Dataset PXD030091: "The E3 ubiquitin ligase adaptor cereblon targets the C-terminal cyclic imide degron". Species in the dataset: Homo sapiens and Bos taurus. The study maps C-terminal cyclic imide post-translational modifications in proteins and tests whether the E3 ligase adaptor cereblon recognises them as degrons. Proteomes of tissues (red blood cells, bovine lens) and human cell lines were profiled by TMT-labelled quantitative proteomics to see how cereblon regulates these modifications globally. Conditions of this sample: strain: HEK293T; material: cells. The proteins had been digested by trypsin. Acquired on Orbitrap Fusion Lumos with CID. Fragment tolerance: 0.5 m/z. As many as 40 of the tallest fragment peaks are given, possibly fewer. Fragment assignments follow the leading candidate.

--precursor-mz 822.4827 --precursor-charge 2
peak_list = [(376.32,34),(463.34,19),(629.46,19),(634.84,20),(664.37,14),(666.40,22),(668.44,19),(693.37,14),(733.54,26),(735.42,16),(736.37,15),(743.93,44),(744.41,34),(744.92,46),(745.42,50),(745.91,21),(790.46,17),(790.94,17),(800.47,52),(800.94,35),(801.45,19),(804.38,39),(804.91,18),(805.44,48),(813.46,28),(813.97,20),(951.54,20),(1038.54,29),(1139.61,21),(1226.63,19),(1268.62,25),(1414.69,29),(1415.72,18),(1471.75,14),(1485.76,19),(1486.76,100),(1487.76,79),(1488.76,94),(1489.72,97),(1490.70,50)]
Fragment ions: 376.32 is y1 | 733.54 is y2 | 951.54 is y4 | 1038.54 is y5 | 1139.61 is y6 | 1226.63 is y7 | 664.37 is y8++ | 693.37 is b5 | 1268.62 is b8 | 634.84 is b8++ | 813.46 is parent-H2O++
Peptide call: [TMT6plex]-STSTSSMK[TMT6plex]K[TMT6plex]
How sure: confident, 99%
Molecular formula: C61[13C]12H129N14[15N]3O22S
Theoretical neutral mass: 1642.9532 Da
Precursor error: -1.5 ppm
Explained intensity: 19%
Cleavages seen: 7 of 8
Protein's organism: Homo sapiens